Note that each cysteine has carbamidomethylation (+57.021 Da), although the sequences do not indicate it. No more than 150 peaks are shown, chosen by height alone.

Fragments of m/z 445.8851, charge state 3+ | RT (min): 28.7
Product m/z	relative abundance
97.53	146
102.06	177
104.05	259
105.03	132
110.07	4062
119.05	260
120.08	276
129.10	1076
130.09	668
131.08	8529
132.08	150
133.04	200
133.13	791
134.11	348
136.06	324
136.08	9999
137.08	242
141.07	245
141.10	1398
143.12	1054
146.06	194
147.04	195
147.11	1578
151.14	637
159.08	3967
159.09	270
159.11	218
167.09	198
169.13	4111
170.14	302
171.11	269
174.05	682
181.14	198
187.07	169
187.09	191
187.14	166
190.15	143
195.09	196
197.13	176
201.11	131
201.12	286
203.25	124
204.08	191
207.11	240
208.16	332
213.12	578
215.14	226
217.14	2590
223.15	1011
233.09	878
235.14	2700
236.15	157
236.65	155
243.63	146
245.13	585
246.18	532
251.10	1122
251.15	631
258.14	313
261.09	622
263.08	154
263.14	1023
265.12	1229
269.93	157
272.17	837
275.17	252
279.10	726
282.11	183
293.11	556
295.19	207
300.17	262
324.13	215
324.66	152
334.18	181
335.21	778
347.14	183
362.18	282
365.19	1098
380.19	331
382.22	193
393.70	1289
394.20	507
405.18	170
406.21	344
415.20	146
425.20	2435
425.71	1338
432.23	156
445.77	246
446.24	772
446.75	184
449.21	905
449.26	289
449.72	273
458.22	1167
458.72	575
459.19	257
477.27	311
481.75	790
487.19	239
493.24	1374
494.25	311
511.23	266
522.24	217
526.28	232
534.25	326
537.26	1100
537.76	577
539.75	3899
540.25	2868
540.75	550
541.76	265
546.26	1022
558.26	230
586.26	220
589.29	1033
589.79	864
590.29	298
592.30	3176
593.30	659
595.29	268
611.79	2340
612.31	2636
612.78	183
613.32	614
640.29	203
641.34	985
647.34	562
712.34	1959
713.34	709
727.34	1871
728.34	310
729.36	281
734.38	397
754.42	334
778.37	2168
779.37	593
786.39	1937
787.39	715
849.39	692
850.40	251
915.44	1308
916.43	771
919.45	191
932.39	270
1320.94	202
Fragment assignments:
102.06 → imm(E)
110.07 → imm(H)
129.10 → y1-H2O
130.09 → y1-NH3
131.08 → a2
132.08 → a2 isotope
133.04 → imm(C(cam))
136.08 → imm(Y)
137.08 → imm(Y) isotope
141.07 → b2-H2O
143.12 → internal-AV-CO
147.11 → y1
159.08 → b2
167.09 → internal-GH-CO
171.11 → internal-AV
187.07 → internal-EG
195.09 → internal-GH
235.14 → internal-VY-CO
236.15 → internal-VY-CO isotope
246.18 → y2
258.14 → b3
263.14 → internal-VY
265.12 → internal-YE-CO
293.11 → internal-YE
324.13 → internal-EGH
347.14 → internal-VSC
365.19 → y6(2+)
393.70 → y7(2+)
394.20 → y7(2+) isotope
406.21 → y3
449.21 → y8-H2O(2+)
449.72 → y8-H2O(2+) isotope
458.22 → y8(2+)
458.72 → y8(2+) isotope
487.19 → internal-YEGH
493.24 → y4
494.25 → y4 isotope
539.75 → y9(2+)
540.25 → y9(2+) isotope
540.75 → y9(2+) 2nd isotope
586.26 → b11-H2O(2+)
589.29 → y10(2+)
589.79 → y10(2+) isotope
590.29 → y10(2+) 2nd isotope
712.34 → y6-NH3
713.34 → y6-NH3 isotope
729.36 → y6
786.39 → y7
787.39 → y7 isotope
915.44 → y8
ID: SAVYEGHVSCVK (99%)
Chemical formula: C57H90N16O19S
Error: +3.4 ppm
Explained intensity: 53%
Cleavages seen: 9 of 11
Order not fixed by the main ion series: S1-A2, H7-V8

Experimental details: Organism of origin: Homo sapiens. Sample conditions: strain: HCA2-hTert; material: primary fibroblasts; genotype: ATG5 knockout; treatment: heavy SILAC labeling (13C6 Arg, 13C6 Lys); time: 4 days of labeling; medium: SILAC MEM with 15% dialyzed FBS; setting: confluent quiescent culture; fraction: 3. MS/MS fragmentation: HCD.